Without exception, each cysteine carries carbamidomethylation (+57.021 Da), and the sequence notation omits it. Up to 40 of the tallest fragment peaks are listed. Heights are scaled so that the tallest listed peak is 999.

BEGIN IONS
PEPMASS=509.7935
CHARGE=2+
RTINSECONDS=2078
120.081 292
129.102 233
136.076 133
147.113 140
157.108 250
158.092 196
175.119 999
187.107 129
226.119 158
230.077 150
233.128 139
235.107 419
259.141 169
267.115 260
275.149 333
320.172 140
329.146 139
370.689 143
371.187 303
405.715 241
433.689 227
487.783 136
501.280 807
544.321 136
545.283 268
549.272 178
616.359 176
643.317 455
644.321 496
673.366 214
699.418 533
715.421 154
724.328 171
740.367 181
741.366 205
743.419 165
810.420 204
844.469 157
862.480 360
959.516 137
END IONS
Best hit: RYPQVVTR
Conf.: almost certain
Modified residues: none | Calculated monoisotopic mass: 1017.5720 Da | Explained intensity: 42% | Cleavages seen: 5 of 7 | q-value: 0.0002 | Observed mass: 1017.572 Da
Explained peaks:
136.076 immonium Y
157.108 y1-H2O
158.092 y1-NH3
175.119 y1
259.141 y2-NH3
320.172 b2
501.280 parent-NH3(2+)
545.283 b4
699.418 y6
715.421 a6
743.419 b6
844.469 b7
862.480 y7

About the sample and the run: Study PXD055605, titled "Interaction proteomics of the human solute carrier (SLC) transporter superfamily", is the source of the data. organism=Homo sapiens. Proteolytic enzyme: trypsin. MS/MS on Q Exactive, fragmentation by HCD.